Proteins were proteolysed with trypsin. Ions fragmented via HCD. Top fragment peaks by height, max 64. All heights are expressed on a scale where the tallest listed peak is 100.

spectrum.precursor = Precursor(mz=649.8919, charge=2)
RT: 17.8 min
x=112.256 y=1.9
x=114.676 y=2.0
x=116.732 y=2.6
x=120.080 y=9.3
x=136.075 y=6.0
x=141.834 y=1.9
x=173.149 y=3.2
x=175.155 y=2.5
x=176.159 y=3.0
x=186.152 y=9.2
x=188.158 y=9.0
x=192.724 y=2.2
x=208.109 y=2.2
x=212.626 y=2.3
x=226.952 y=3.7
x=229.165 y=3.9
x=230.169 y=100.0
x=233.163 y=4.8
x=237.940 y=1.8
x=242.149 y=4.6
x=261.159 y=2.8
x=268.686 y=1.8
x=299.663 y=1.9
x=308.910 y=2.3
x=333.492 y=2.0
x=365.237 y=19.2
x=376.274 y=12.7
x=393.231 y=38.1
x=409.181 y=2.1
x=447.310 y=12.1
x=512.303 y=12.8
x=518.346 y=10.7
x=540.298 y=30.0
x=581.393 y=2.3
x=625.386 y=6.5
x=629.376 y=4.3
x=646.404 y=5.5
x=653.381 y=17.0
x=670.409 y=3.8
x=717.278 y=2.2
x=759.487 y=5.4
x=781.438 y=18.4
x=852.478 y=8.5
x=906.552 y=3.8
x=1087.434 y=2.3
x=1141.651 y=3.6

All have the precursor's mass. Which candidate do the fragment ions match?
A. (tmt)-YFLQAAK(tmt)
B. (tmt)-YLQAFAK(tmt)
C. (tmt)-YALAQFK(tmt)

Choice A, (tmt)-YFLQAAK(tmt).

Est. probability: 0.99
Labelled peaks: [(120.080, "imm F"), (136.075, "imm Y"), (230.169, "tag ion"), (233.163, "int. FL-CO"), (242.149, "int. LQ"), (261.159, "int. FL"), (365.237, "a1+"), (376.274, "y1+"), (393.231, "b1+"), (447.310, "y2+"), (512.303, "a2+"), (518.346, "y3+"), (540.298, "b2+"), (625.386, "a3+"), (629.376, "y4-NH3+"), (646.404, "y4+"), (653.381, "b3+"), (759.487, "y5+"), (781.438, "b4+"), (852.478, "b5+"), (906.552, "y6+")]